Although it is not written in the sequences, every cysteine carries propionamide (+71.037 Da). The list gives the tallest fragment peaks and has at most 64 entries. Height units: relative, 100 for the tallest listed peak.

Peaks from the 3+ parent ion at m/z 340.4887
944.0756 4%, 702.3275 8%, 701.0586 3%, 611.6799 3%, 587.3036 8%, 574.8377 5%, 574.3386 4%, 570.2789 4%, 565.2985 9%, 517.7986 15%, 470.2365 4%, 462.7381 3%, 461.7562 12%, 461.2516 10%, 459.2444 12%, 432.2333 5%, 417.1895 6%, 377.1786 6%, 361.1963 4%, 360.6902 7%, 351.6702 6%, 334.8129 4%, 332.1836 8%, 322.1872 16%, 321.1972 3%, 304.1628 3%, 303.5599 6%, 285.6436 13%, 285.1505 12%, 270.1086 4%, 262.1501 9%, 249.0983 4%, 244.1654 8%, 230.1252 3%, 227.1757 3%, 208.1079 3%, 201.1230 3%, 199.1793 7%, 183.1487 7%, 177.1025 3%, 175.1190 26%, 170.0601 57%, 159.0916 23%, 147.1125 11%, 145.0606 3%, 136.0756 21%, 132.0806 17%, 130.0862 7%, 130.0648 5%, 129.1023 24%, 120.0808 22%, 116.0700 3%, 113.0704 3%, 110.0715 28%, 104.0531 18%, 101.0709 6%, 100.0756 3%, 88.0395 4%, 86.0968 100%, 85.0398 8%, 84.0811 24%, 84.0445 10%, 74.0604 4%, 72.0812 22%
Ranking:
1) WMDQHFR, 99%
PTMs: none
Monoisotopic mass: 1018.4443 Da
Mass error: -0.0 ppm
Explained intensity: 31%
Bonds covered: 6 of 6
Termini: one end was not made by the enzyme
Peaks accounted for: 175.12 [y1], 322.19 [y2], 459.24 [y3], 230.13 [y3++], 587.30 [y4], 702.33 [y5], 351.67 [y5++], 417.19 [y6++], 570.28 [y4-NH3], 285.64 [y4-NH3++], 334.81 [parent-NH3+++], 84.04 [immonium Q-NH3], 88.04 [immonium D], 101.07 [immonium Q], 104.05 [immonium M], 110.07 [immonium H], 120.08 [immonium F], 159.09 [immonium W]

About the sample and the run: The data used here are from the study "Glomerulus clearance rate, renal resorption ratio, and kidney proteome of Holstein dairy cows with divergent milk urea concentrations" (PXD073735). organism=Bos taurus. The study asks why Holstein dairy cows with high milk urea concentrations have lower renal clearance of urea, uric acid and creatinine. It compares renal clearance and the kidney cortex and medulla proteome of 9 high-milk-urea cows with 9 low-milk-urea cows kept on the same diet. Proteins were subjected to digestion with trypsin. Acquired on Q Exactive HF.